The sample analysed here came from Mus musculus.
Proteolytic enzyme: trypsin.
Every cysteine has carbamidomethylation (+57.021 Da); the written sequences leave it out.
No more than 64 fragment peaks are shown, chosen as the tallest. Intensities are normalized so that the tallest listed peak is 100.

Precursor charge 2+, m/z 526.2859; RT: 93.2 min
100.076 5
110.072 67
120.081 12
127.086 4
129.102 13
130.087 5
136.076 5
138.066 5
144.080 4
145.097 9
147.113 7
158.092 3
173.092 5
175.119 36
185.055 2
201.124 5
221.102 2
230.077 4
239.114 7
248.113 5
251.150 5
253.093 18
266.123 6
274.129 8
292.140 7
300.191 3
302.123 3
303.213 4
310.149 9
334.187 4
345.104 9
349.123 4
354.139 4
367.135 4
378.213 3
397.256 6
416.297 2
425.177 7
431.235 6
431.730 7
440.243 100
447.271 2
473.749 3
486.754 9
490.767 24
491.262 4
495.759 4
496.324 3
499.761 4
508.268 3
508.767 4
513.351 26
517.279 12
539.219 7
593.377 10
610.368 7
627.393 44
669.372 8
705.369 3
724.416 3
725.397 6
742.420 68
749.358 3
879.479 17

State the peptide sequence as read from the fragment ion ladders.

With a charge of 2+, the precursor at m/z 526.2859 amounts to 1050.557 Da as a neutral molecule.

Reading the y ions from the C-terminus, with water plus a proton (19.018) as the start:
y1 175.119: +156.101 = R
y2 303.213: +128.094 = K
y3 416.297: +113.084 = L/I
y4 513.351: +97.054 = P
y5 627.393: +114.042 = N
y6 742.420: +115.027 = D
y7 879.479: +137.059 = H
Last y -> MH+ (whole peptide): 172.09 = maybe A + T; order not shown

b ladder, read from the N-terminal end, beginning with a proton (1.007):
b2 173.092: +172.085 = maybe A + T; order not shown
b3 310.149: +137.057 = H
b4 425.177: +115.028 = D
b5 539.219: +114.042 = N
b7 749.358: +210.139 = maybe L/I + P; order not shown
From the final b ion to the whole peptide (MH+ minus water): 284.20 = maybe K + R; order not shown

The steps fix [gap 172.085]HDNPLKR, where a mass stands for residues that they leave open. Leu and Ile weigh the same, so both are written L.

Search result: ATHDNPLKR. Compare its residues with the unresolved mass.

172.085: AT, 172.085 by calculation
Calculated mass 1050.557 Da; observed 1050.557 Da.

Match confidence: 0.99
Marked peaks:
- 110.072: immonium H
- 145.097: a(2)+
- 158.092: y(1)-NH3+
- 173.092: b(2)+
- 175.119: y(1)+
- 221.102: TH-H2O internal
- 230.077: DN internal
- 239.114: TH internal
- 253.093: HD internal
- 292.140: b(3)-H2O+
- 303.213: y(2)+
- 310.149: b(3)+
- 354.139: THD internal
- 367.135: HDN internal
- 416.297: y(3)+
- 425.177: b(4)+
- 431.235: y(7)-H2O++
- 431.730: y(7)-NH3++
- 440.243: y(7)++
- 490.767: y(8)++
- 496.324: y(4)-NH3+
- 513.351: y(4)+
- 517.279: p-H2O++
- 539.219: b(5)+
- 610.368: y(5)-NH3+
- 627.393: y(5)+
- 724.416: y(6)-H2O+
- 725.397: y(6)-NH3+
- 742.420: y(6)+
- 749.358: b(7)+
- 879.479: y(7)+